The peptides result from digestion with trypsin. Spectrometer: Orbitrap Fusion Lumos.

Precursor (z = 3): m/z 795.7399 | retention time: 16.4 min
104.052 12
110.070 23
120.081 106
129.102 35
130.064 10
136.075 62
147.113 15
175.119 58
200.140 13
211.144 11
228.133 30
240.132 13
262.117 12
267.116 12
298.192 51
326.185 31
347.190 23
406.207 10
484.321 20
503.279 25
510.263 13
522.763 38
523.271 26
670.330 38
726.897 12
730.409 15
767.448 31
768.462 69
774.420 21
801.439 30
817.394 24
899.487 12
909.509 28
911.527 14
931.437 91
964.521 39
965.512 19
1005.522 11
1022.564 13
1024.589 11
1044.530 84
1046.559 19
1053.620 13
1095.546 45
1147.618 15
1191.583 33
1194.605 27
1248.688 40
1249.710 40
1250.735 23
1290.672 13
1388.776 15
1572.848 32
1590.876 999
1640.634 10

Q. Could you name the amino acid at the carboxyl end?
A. Lysine [K].

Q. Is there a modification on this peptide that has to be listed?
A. No modifications to list.

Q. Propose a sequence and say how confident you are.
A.
  HLQQYFNLFVMYANLGVAEK [0.99]

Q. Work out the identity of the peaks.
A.
* 104.05 = M immonium
* 110.07 = H immonium
* 120.08 = F immonium
* 129.10 = y1-H2O+
* 136.08 = Y immonium
* 147.11 = y1+
* 228.13 = GVA internal
* 347.19 = y3+
* 503.28 = y5+
* 522.76 = b8++
* 670.33 = b5+
* 730.41 = y7+
* 801.44 = y8+
* 817.39 = b6+
* 931.44 = b7+
* 964.52 = y9+
* 1044.53 = b8+
* 1095.55 = y10+
* 1191.58 = b9+
* 1194.61 = y11+
* 1290.67 = b10+

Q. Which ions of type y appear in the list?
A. y1, y3, y5, y7, y8, y9, y10 and y11.

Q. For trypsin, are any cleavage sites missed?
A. No, none.

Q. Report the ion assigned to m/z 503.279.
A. The m/z 503.279 peak is y5+, meaning the last 5 residues (GVAEK), charge 1+.

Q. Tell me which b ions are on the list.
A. b5, b6, b7, b8, b9 and b10.